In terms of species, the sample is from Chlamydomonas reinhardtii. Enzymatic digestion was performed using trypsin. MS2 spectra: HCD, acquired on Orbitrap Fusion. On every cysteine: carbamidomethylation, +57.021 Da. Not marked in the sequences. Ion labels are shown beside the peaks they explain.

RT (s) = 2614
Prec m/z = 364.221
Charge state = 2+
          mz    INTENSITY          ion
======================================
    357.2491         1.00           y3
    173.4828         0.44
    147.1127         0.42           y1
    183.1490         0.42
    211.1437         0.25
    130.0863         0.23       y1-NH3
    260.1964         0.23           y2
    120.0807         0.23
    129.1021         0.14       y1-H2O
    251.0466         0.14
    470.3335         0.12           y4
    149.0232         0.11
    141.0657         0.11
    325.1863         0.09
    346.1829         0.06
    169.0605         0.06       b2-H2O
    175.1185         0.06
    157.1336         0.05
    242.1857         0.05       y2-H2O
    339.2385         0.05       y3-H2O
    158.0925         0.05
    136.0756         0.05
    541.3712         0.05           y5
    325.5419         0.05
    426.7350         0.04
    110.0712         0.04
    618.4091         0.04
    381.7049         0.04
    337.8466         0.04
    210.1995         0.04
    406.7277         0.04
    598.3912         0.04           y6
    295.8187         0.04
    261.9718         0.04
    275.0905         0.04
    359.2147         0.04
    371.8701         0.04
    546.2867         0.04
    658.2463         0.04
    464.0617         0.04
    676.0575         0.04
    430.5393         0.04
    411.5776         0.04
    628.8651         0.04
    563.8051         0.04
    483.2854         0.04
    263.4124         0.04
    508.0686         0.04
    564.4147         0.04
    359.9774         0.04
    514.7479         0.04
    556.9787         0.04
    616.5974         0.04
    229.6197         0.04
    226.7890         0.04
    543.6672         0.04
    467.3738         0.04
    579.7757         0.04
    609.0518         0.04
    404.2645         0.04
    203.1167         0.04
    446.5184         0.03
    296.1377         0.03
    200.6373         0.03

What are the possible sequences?
EGALPLK, probability 0.99